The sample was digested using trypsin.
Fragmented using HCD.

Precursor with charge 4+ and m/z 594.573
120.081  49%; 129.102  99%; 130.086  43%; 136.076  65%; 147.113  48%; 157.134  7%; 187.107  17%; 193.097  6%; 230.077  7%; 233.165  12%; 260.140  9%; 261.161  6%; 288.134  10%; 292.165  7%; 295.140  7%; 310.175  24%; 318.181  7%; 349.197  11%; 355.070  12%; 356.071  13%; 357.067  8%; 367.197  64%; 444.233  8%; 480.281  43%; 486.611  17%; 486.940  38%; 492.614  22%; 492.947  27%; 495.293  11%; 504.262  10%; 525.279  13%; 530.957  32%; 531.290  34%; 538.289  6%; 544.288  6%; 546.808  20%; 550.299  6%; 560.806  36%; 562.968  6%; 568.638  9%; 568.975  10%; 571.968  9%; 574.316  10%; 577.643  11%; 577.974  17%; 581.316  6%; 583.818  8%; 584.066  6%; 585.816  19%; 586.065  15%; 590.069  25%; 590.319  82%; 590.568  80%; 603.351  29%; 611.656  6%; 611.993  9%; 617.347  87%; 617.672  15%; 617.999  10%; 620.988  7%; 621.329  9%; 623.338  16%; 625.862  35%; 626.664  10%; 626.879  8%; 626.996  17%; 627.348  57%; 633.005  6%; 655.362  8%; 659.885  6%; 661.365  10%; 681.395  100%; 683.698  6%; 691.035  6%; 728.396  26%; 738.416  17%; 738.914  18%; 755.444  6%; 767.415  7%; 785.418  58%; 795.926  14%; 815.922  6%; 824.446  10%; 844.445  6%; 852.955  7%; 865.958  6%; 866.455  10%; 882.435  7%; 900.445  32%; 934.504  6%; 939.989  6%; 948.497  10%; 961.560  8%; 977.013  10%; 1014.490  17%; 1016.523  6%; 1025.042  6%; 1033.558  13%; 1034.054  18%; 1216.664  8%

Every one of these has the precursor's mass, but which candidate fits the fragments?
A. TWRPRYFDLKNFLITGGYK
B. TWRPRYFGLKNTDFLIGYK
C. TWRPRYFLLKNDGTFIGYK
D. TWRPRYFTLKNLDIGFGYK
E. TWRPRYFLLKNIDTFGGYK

C

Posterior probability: 0.99
Fragment annotation: 120.081 [immonium F] | 129.102 [y1-H2O] | 130.086 [y1-NH3] | 136.076 [immonium Y] | 147.113 [y1] | 230.077 [ND internal] | 233.165 [FL-CO internal] | 260.140 [a2] | 261.161 [FL internal] | 288.134 [b2] | 292.165 [y2-H2O] | 310.175 [y2] | 318.181 [FIG internal] | 349.197 [b5^2+] | 367.197 [y3] | 444.233 [b3] | 480.281 [y4] | 492.614 [b11^3+] | 492.947 [b11^3+ isotope] | 504.262 [b7^2+] | 530.957 [b12^3+] | 531.290 [b12^3+ isotope] | 560.806 [b8^2+] | 590.069 [precursor-H2O^4+] | 590.319 [precursor-NH3^4+] | 590.568 [precursor-NH3^4+ isotope] | 617.347 [b9^2+] | 627.348 [y5] | 681.395 [b10^2+] | 728.396 [y6] | 738.416 [b11^2+] | 738.914 [b11^2+ isotope] | 785.418 [y7] | 795.926 [b12^2+] | 815.922 [b13-NH3^2+] | 824.446 [b13^2+] | 865.958 [b14-H2O^2+] | 866.455 [b14-NH3^2+] | 882.435 [y8-H2O] | 900.445 [y8] | 939.989 [b15-NH3^2+] | 948.497 [b15^2+] | 1014.490 [y9] | 1025.042 [b17-NH3^2+] | 1033.558 [b17^2+] | 1034.054 [b17^2+ isotope] | 1216.664 [b9-NH3]